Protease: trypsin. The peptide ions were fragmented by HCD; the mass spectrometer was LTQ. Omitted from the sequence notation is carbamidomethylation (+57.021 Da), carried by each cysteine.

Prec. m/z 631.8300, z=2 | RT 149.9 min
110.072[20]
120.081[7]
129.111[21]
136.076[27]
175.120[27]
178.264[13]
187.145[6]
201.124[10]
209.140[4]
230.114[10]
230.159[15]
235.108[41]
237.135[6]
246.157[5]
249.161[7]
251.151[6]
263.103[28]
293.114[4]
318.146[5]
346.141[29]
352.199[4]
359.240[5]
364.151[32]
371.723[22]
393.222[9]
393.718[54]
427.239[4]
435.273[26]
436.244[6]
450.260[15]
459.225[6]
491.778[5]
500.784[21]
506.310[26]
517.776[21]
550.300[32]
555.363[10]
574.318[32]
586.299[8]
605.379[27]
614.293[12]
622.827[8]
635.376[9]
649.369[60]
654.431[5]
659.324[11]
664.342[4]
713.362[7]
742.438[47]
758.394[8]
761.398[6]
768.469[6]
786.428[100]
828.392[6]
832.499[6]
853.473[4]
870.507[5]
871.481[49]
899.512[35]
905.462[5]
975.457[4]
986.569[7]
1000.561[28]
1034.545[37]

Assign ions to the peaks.
y1 +R = 175.120, y3 +FL = 435.273, y4 +D = 550.300, y5 +V = 649.369, y6 +H = 786.428, y6 2+ = 393.718, y7 +L = 899.512, y7 2+ = 450.260, y8 +T = 1000.561, y8 2+ = 500.784, y9 2+ +F = 574.318, b2 +DF = 263.103, b3 +T = 364.151, b5 +LH = 614.293, b6 +V = 713.362, b7 +D = 828.392, b8 +F = 975.457, y8-H2O 2+ = 491.778, b3-H2O = 346.141, b4-H2O = 459.225, a2 = 235.108, a5 = 586.299, precursor-H2O 2+ = 622.827, HV-CO internal = 209.140, HV internal = 237.135, LH internal = 251.151, TLH internal = 352.199, Imm-H = 110.072, Imm-F = 120.081

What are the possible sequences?
DFTLHVDFLR
Conf.: almost certain, 99%